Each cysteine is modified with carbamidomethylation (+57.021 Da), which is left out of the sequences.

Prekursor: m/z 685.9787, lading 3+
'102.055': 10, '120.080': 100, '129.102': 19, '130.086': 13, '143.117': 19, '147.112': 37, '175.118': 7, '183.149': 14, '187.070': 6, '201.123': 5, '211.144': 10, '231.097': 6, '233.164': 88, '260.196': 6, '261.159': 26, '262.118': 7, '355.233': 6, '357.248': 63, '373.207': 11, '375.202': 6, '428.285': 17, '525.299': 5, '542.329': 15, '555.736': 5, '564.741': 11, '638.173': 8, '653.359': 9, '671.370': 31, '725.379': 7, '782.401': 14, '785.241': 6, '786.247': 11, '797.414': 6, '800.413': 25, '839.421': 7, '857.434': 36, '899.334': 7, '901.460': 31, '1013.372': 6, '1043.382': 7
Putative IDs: {"IFNNGADLSGITEENAPLK and an iron(III) ion in place of three protons (+52.911 Da), position not fixed by the fragments": "very likely, 90%"}
Assigned peaks: 147.112 y1, 260.196 y2, 357.248 y3, 428.285 y4, 542.329 y5, 671.370 y6, 800.413 y7, 901.460 y8, 261.159 b2, 375.202 b3, 785.241 b7, 129.102 y1-18, 130.086 y1-17, 525.299 y5-17, 653.359 y6-18, 782.401 y7-18, 233.164 a2, 183.149 internal PL-28, 201.123 internal LS, 211.144 internal PL, 231.097 internal TE, 262.118 internal FN, 102.055 immonium E, 120.080 immonium F

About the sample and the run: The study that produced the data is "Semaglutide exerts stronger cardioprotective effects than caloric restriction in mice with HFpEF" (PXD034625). This sample is of Mus musculus origin. The sample: material: blood plasma. Protein digestion was performed with trypsin. Frag. method: HCD.